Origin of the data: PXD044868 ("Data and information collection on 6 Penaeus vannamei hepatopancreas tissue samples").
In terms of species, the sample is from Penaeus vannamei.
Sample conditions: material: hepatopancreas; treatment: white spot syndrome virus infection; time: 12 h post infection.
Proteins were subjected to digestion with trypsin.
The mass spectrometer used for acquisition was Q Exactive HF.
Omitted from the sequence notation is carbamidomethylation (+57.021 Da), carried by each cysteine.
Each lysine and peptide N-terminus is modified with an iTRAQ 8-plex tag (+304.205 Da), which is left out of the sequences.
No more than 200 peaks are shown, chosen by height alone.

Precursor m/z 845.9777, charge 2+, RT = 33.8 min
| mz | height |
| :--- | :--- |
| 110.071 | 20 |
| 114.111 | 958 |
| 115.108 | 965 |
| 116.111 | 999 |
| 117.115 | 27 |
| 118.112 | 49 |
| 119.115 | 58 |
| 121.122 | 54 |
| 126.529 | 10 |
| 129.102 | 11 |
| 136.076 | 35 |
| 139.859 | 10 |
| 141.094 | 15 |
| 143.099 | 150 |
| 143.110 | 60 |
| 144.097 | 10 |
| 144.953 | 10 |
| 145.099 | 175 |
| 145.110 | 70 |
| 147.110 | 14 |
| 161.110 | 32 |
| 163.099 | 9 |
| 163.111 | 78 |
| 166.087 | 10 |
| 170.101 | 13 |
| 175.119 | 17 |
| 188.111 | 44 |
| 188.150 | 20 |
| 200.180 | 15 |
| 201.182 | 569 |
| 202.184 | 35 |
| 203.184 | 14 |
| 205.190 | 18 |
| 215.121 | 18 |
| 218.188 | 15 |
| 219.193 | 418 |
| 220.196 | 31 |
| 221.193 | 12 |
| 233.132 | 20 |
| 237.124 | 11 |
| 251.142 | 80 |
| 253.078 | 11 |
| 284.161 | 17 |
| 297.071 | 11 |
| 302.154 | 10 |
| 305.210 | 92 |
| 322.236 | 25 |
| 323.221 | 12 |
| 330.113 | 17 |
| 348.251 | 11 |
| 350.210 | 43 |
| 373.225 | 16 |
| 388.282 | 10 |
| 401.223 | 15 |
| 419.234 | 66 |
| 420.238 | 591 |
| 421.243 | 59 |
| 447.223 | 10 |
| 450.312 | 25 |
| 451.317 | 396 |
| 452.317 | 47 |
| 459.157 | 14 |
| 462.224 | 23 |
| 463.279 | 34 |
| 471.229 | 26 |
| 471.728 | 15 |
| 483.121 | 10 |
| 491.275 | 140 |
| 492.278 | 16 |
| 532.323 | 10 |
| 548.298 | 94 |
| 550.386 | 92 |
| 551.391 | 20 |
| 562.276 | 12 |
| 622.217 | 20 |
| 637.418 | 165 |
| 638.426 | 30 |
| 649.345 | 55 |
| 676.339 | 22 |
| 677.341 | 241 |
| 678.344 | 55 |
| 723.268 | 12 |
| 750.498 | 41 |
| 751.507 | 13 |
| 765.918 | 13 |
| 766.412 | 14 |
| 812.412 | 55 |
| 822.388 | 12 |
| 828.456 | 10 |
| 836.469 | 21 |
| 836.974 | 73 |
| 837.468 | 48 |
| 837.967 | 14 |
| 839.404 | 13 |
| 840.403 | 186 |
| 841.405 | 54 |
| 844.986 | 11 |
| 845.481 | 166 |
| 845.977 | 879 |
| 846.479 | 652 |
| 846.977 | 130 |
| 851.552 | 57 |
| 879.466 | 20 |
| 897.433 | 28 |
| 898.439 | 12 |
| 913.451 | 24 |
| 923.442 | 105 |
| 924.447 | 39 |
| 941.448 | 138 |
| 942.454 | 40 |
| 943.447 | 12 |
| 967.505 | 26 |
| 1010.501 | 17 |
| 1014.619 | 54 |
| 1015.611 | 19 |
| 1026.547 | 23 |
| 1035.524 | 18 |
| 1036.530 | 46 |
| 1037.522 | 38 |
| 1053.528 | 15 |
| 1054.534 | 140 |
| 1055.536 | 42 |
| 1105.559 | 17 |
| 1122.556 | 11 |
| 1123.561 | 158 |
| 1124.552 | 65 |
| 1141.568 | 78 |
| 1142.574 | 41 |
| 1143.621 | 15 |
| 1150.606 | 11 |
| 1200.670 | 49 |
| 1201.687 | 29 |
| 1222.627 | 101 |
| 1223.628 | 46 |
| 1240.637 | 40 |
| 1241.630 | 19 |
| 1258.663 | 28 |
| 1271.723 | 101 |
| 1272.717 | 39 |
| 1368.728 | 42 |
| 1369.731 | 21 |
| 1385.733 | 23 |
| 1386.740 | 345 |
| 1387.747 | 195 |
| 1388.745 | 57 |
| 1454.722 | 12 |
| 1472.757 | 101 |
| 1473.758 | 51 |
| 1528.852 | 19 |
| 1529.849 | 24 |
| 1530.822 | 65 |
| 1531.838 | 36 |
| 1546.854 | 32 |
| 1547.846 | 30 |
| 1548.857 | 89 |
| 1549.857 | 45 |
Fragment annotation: 451.317 = y1 +K; 550.386 = y2 +V; 637.418 = y3 +S; 750.498 = y4 +L; 851.552 = y5 +T; 1014.619 = y6 +Y; 1200.670 = y8 +GE; 1271.723 = y9 +A; 420.238 = b1 +D; 491.275 = b2 +A; 548.298 = b3 +G; 677.341 = b4 +E; 840.403 = b5 +Y; 941.448 = b6 +T; 1054.534 = b7 +L; 1141.568 = b8 +S; 1240.637 = b9 +V; 822.388 = b5-H2O; 923.442 = b6-H2O; 1036.530 = b7-H2O; 1123.561 = b8-H2O; 1222.627 = b9-H2O; 463.279 = a2; 649.345 = a4; 812.412 = a5; 913.451 = a6; 1026.547 = a7; 836.974 = precursor-H2O++; 845.977 = precursor++; 136.076 = imm Y; 305.210 = intact tag; 114.111 = tag reporter; 115.108 = tag reporter; 116.111 = tag reporter; 117.115 = tag reporter; 118.112 = tag reporter; 119.115 = tag reporter; 121.122 = tag reporter; 421.243 = b1 13C; 452.317 = y1 13C; 492.278 = b2 13C; 551.391 = y2 13C; 638.426 = y3 13C; 678.344 = b4 13C; 751.507 = y4 13C; 841.405 = b5 13C; 846.479 = precursor++ 13C; 846.977 = precursor++ 13C2; 924.447 = b6-H2O 13C; 942.454 = b6 13C; 1055.536 = b7 13C; 1142.574 = b8 13C; 1223.628 = b9-H2O 13C; 1241.630 = b9 13C; 1272.717 = y9 13C
Peptide: DAGEYTLSVK
Confidence: secure
Calculated mass: 1689.9399 Da; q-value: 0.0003; Protein: Uncharacterized protein (C7M84_021888, A0A3R7MLJ1); Location: 103-112; Neutral mass: 1689.941 Da; Residues the ladder does not order: none